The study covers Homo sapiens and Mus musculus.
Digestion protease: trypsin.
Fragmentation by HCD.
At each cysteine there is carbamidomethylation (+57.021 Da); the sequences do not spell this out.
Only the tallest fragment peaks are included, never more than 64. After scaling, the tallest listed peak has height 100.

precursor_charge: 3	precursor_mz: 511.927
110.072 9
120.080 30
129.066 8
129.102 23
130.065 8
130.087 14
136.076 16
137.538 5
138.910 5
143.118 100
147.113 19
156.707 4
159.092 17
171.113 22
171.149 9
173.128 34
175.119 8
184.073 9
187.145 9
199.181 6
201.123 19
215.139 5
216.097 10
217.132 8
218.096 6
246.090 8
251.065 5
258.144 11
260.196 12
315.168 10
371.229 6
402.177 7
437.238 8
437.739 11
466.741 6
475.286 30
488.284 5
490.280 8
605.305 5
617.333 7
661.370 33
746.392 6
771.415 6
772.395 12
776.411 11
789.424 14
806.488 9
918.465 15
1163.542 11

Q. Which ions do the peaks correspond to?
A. 129.102 [y1-H2O+], 130.087 [y1-NH3+], 143.118 [a2+], 147.113 [y1+], 159.092 [immonium W], 171.113 [b2+], 173.128 [int. IS-CO], 201.123 [int. IS], 216.097 [int. SQ], 218.096 [int. NM-CO], 246.090 [int. NM], 258.144 [b3+], 260.196 [y2+], 315.168 [int. SLN], 371.229 [b4+], 402.177 [int. QWS], 475.286 [y4+], 661.370 [y5+], 771.415 [y6-H2O+], 772.395 [y6-NH3+], 789.424 [y6+], 918.465 [y7+], 1163.542 [y9+]

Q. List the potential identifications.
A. GISLNMEQWSQLK
Probability correct: 99%

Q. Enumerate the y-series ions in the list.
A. y1, y2, y4, y5, y6, y7 and y9.